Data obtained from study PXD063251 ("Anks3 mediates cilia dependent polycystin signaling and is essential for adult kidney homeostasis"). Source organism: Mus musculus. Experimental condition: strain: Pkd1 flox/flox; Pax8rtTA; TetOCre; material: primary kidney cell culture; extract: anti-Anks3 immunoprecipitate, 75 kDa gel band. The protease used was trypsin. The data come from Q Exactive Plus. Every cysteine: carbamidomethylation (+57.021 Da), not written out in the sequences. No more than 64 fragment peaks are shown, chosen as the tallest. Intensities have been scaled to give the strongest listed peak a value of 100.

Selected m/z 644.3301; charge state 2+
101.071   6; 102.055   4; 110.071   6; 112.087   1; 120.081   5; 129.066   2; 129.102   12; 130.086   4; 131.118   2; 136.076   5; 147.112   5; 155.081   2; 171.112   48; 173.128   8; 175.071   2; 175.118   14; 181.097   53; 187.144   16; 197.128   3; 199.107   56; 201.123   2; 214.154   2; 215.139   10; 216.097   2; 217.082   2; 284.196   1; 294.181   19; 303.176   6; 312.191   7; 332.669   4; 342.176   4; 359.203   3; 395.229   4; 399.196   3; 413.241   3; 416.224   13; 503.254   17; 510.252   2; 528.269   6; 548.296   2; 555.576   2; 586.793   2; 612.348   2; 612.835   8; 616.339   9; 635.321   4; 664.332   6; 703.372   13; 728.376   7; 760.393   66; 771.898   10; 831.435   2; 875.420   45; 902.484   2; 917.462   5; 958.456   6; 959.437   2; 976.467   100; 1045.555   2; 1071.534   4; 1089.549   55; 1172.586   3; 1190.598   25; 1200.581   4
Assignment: PTITDGSLSGPSR
Assignment confidence: confident
Molecular formula: C53H90N16O21
Monoisotopic mass: 1286.6466 Da
Precursor mass error: -0.8 ppm
Matched intensity: 84%
Bond coverage: 11 of 12
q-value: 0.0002
Source protein: Caldesmon 1 (Cald1, E9QA15)
Residues: 123-135
Organism: Mus musculus
Precursor neutral mass: 1286.646 Da
Cleavage: one end was not made by the enzyme
Peak assignments: [(112.087, "immonium R-NH3"), (155.081, "internal GP"), (171.112, "a2"), (173.128, "internal SL-CO"), (175.118, "y1"), (181.097, "b2-H2O"), (187.144, "internal TI-CO"), (197.128, "internal TI-H2O"), (199.107, "b2"), (201.123, "internal SL"), (215.139, "internal TI"), (217.082, "internal TD"), (284.196, "a3"), (294.181, "b3-H2O"), (312.191, "b3"), (342.176, "y3-NH3"), (359.203, "y3"), (395.229, "b4-H2O"), (399.196, "y4-NH3"), (413.241, "b4"), (416.224, "y4"), (503.254, "y5"), (510.252, "b5-H2O"), (528.269, "b5"), (586.793, "y12-H2O²⁺"), (616.339, "y6"), (635.321, "prec-H2O²⁺"), (703.372, "y7"), (760.393, "y8"), (875.420, "y9"), (958.456, "y10-H2O"), (959.437, "y10-NH3"), (976.467, "y10"), (1071.534, "y11-H2O"), (1089.549, "y11"), (1172.586, "y12-H2O"), (1190.598, "y12")]